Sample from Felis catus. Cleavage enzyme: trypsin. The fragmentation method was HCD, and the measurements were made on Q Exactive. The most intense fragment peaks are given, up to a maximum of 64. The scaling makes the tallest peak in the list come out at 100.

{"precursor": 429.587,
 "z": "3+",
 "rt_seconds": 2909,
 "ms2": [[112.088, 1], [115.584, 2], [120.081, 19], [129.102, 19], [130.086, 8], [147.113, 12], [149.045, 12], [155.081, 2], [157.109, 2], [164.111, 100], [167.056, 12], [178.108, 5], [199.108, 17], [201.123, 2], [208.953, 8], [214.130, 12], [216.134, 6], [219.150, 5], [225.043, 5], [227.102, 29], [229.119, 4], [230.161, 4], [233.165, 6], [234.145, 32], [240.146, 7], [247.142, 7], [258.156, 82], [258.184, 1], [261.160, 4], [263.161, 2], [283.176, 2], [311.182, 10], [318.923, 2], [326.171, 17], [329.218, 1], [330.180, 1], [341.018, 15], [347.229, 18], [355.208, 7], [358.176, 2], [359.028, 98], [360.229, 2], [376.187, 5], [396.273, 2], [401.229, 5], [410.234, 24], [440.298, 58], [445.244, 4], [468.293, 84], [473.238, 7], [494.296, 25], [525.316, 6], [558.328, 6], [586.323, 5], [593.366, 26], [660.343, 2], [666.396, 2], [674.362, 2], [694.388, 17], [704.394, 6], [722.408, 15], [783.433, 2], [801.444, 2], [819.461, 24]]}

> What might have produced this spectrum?
RTPLPEVFLSK
P(correct): 99%

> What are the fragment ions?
{"147.113": "y(1)+", "234.145": "y(2)+", "347.229": "y(3)+", "494.296": "y(4)+", "593.366": "y(5)+", "722.408": "y(6)+", "819.461": "y(7)+", "410.234": "y(7)++", "258.156": "b(2)+", "355.208": "b(3)+", "178.108": "b(3)++", "468.293": "b(4)+", "283.176": "b(5)++", "694.388": "b(6)+", "129.102": "y(1)-H2O+", "130.086": "y(1)-NH3+", "216.134": "y(2)-H2O+", "329.218": "y(3)-H2O+", "704.394": "y(6)-H2O+", "801.444": "y(7)-H2O+", "401.229": "y(7)-H2O++", "240.146": "b(2)-H2O+", "230.161": "a(2)+", "440.298": "a(4)+", "666.396": "a(6)+", "199.108": "TP internal", "201.123": "LS internal", "219.150": "VF-CO internal", "227.102": "PE internal", "229.119": "EV internal", "233.165": "FL-CO internal", "247.142": "VF internal", "261.160": "FL internal", "326.171": "PEV internal", "358.176": "EVF-H2O internal", "360.229": "VFL internal", "376.187": "EVF internal", "473.238": "PEVF internal", "586.323": "PEVFL internal", "112.088": "imm R-NH3", "120.081": "imm F"}

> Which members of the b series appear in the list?
b2, b3, b4, b5 and b6.